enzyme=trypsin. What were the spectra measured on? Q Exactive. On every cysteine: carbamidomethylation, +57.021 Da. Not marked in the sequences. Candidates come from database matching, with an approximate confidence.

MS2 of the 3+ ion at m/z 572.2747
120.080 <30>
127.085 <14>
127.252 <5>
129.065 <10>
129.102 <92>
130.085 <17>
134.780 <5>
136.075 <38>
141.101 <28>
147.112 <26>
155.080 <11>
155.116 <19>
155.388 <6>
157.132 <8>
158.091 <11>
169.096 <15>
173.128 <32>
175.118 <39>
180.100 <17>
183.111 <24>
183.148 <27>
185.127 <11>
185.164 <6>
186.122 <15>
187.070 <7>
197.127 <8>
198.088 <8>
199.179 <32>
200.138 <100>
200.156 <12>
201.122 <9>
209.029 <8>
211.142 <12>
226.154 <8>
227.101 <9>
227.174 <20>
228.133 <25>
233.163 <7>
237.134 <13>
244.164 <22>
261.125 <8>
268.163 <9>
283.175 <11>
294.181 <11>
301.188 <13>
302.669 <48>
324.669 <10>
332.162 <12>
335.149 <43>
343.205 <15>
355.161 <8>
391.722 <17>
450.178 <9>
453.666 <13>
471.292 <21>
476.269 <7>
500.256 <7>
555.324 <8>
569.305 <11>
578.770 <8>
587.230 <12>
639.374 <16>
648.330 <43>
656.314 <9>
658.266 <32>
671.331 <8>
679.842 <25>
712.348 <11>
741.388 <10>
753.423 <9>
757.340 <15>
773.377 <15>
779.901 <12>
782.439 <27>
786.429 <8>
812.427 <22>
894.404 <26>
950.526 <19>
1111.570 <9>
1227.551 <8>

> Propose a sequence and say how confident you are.
NILM[Oxidation]AYVHVAHDCR [0.99]

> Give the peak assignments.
{"136.075": "imm. Y", "158.091": "y_1-NH3+", "175.118": "y_1+", "200.138": "a_2+", "228.133": "b_2+", "332.162": "internal LM[Oxidation]A", "335.149": "y_2+", "450.178": "y_3+", "578.770": "y_9++", "587.230": "y_4+", "658.266": "y_5+", "757.340": "y_6+", "894.404": "y_7+", "1111.570": "b_10-NH3+", "1227.551": "y_10+"}

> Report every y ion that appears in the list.
y1, y2, y3, y4, y5, y6, y7, y9 and y10.